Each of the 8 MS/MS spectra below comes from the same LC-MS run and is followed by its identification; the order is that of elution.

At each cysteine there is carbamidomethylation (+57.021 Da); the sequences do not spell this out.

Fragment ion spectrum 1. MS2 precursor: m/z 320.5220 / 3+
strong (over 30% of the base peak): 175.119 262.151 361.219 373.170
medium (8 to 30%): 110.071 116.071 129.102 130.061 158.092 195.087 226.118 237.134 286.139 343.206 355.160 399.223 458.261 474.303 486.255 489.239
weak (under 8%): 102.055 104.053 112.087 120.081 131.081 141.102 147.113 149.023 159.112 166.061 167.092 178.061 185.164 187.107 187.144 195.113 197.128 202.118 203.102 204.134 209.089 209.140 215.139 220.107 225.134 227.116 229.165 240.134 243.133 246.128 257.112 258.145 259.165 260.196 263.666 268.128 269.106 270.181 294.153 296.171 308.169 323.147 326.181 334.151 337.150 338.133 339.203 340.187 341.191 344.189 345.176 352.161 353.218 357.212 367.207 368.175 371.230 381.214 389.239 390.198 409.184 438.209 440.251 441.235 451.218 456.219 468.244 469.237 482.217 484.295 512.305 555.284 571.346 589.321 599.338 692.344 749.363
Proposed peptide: DKEILVSR
Estimated confidence: firm
Peaks accounted for:
361.219,y3
262.151,y2
175.119,y1
373.170,b3
486.255,b4
355.160,b3-18
158.092,y1-17
458.261,a4
226.118,b2-18
474.303,y4
343.206,y3-18
371.230,int(KEI)
112.087,immonium R-17
240.134,int(KE-18)
341.191,b6-17^2+
187.107,int(VS)
215.139,int(EI-28)
468.244,b4-18
159.112,int(VS-28)
344.189,y3-17
243.133,int(EI)
353.218,int(KEI-18)
102.055,immonium E
258.145,int(KE)
571.346,a5
345.176,a3
599.338,b5
Looks chimeric with: VHMNVGTIGHVDHGK (5+, m/z 320.97): y1 147.113, y2 204.134, b2 237.134, b3 368.175, y4 456.219, b4 482.217, y5 555.284, y6 692.344, y7 749.363

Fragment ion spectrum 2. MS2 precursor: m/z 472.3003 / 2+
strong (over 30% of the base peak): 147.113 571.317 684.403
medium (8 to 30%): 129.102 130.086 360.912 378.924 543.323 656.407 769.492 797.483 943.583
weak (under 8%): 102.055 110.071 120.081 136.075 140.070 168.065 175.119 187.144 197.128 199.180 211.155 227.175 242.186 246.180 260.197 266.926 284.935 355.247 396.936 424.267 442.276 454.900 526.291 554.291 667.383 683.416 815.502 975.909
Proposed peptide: RVVSEIIK
Estimated confidence: firm
Peaks accounted for:
571.317,b5
684.403,b6
147.113,y1
130.086,y1-17
129.102,y1-18
656.407,a6
769.492,a7
543.323,a5
797.483,b7
260.197,y2
554.291,b5-17
442.276,b4
102.055,immonium E
242.186,y2-18
424.267,b4-18
227.175,int(II)
199.180,int(II-28)
355.247,b3

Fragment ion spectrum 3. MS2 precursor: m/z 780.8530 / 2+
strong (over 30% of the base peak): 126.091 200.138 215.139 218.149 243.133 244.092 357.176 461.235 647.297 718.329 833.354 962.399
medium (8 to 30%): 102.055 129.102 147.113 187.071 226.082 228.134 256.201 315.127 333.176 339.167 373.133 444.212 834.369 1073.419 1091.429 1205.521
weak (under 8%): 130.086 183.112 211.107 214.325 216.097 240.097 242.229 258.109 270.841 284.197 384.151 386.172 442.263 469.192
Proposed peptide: IENLEEDAGEQDAK
Estimated confidence: firm
Peaks accounted for:
243.133,b2
357.176,b3
215.139,a2
200.138,y2-18
244.092,int(EN)
962.399,y9
647.297,y6
218.149,y2
718.329,y7
833.354,y8
461.235,y4
333.176,y3
228.134,int(NL)
1091.429,y10
147.113,y1
129.102,y1-18
187.071,int(DA)
102.055,immonium E
444.212,y4-17
339.167,b3-18
1073.419,y10-18
226.082,int(EN-18)
315.127,int(GEQ)
373.133,int(EQD)
216.097,int(EN-28)
240.097,int(EQ-18)
258.109,int(EQ)
130.086,y1-17

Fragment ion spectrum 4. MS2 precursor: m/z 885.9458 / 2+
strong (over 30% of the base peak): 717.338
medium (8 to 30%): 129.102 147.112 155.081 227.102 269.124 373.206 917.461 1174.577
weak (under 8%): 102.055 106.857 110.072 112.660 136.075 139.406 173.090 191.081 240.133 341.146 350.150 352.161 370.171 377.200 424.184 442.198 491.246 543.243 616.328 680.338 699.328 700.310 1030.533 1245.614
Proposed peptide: GVPGNTAGSISIPENTEK
Estimated confidence: good
Peaks accounted for:
717.338,y6
269.124,int(PGN)
129.102,a2
155.081,int(PG)
1174.577,y11
227.102,int(PE)
917.461,y8
147.112,y1
491.246,y4
1245.614,y12
700.310,y6-17
699.328,y6-18
1030.533,y9
370.171,int(PGNT)
341.146,int(PEN)
377.200,y3
102.055,immonium E
173.090,int(TA)

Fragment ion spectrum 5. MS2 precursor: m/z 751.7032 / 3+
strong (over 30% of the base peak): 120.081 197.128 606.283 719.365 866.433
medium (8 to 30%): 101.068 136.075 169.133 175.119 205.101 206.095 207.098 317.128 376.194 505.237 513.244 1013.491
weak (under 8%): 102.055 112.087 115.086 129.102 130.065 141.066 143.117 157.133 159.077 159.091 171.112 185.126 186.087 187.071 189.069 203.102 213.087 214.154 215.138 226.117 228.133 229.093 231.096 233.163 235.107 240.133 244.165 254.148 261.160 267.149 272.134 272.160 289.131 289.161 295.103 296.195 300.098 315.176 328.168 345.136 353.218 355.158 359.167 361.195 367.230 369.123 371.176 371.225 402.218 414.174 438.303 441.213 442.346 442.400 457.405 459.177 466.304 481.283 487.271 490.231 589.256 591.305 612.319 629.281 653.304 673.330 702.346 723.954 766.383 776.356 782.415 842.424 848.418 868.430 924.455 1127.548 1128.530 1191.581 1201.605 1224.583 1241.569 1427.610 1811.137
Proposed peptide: MGQPVVGLTENNFFLTESNR
Estimated confidence: firm
Peaks accounted for:
120.081,immonium F
866.433,y7
719.365,y6
606.283,y5
197.128,int(PV)
169.133,int(PV-28)
376.194,y3
175.119,y1
317.128,b3
505.237,y4
1013.491,y8
513.244,b5
296.195,int(PVV)
143.117,int(GL-28)
189.069,b2
102.055,immonium E
231.096,int(TE)
353.218,int(PVVG)
203.102,int(TE-28)
229.093,int(NN)
186.087,int(GQ)
233.163,int(FL-28)
702.346,y6-17
1127.548,y9
848.418,y7-18
215.138,int(LT)
1241.569,y10
171.112,int(GL)
466.304,int(PVVGL)
226.117,int(QP)
300.098,b3-17
414.174,b4
254.148,int(GLT-18)
589.256,y5-17
289.161,y2
782.415,b8
272.134,y2-17
359.167,y3-17
112.087,immonium R-17
261.160,int(FL)
612.319,b6
272.160,int(GLT)
213.087,int(TE-18)
289.131,a3

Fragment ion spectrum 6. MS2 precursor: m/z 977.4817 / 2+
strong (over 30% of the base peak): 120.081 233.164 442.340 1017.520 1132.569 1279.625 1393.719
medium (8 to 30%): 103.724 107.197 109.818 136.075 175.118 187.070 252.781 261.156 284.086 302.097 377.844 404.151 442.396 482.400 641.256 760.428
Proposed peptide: EGDLFLFDAGEGTQVSLR
Estimated confidence: good
Peaks accounted for:
120.081,immonium F
1017.520,y10
1279.625,y12
302.097,b3
760.428,y7
175.118,y1
284.086,b3-18
187.070,b2

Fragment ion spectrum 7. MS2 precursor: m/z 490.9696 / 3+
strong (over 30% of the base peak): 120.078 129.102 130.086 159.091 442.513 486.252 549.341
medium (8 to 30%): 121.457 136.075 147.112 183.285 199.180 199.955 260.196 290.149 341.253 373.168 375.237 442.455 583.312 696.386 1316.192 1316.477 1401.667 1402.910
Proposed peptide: KEDIPLLIAAFIK
Estimated confidence: firm
Peaks accounted for:
120.078,immonium F
486.252,b4
129.102,y1-18
130.086,y1-17
549.341,y5
696.386,b6
147.112,y1
260.196,y2
290.149,int(AAF)
583.312,b5
373.168,b3

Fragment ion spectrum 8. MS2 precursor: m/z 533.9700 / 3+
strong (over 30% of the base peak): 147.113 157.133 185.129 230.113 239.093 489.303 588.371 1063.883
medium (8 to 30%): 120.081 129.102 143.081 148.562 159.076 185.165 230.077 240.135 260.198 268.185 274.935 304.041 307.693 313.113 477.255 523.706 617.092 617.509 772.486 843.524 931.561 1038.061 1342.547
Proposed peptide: ALNDTEIAALVSAALK
Estimated confidence: good
Peaks accounted for:
157.133,a2
588.371,y6
489.303,y5
230.113,int(SAA)
147.113,y1
185.129,b2
159.076,int(SA)
129.102,y1-18
843.524,y9
772.486,y8
260.198,y2
143.081,int(AA)
230.077,int(ND)

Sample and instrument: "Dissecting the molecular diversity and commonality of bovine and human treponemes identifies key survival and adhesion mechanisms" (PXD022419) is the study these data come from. Recorded for this sample: material: cell pellet. Protein cleavage by trypsin. What were the spectra measured on? Q Exactive.